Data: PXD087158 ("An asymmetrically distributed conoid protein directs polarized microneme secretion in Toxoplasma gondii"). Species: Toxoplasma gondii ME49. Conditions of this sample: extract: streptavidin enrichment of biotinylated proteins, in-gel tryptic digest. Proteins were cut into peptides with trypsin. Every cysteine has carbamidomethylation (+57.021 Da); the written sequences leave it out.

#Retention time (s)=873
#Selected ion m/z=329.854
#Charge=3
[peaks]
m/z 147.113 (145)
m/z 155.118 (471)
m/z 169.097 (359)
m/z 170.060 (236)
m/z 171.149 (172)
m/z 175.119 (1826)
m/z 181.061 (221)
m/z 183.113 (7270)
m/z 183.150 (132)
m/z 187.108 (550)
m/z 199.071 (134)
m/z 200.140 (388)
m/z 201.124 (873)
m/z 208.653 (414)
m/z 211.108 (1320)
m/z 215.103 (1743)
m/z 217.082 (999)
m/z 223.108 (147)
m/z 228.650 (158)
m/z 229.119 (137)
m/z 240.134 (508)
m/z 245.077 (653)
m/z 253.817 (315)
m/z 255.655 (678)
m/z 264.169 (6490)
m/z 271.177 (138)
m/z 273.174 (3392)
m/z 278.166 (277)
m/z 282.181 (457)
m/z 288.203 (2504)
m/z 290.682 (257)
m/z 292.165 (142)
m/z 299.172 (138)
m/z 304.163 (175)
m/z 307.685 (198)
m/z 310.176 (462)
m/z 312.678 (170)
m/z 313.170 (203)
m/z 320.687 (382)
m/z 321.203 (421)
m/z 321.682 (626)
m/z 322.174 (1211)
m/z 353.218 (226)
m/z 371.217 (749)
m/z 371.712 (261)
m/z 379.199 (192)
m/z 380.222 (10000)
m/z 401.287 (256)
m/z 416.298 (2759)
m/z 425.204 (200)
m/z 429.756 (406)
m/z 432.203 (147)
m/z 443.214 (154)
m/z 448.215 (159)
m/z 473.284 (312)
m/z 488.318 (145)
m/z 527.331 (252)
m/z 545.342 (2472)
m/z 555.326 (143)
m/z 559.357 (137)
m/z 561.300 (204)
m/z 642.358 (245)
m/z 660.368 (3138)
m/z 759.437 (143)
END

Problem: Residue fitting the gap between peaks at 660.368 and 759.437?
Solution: Observed difference: 99.069. Matching residue: valine (V). Residue mass: 99.068.

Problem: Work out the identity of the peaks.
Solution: 175.12 y1, 288.20 y2, 416.30 y3, 208.65 y3(2+), 545.34 y4, 273.17 y4(2+), 660.37 y5, 759.44 y6, 380.22 y6(2+), 253.82 y6(3+), 429.76 y7(2+), 229.12 b2, 443.21 b4, 271.18 y2-NH3, 200.14 y3-NH3(2+), 527.33 y4-H2O, 264.17 y4-H2O(2+), 642.36 y5-H2O, 321.68 y5-H2O(2+), 322.17 y5-NH3(2+), 371.22 y6-H2O(2+), 371.71 y6-NH3(2+), 211.11 b2-H2O, 310.18 b3-H2O, 425.20 b4-H2O, 201.12 a2, 187.11 int VD-CO, 215.10 int VD, 217.08 int DE-CO, 245.08 int DE

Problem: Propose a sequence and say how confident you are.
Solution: EVVDEKLR
Conf.: firm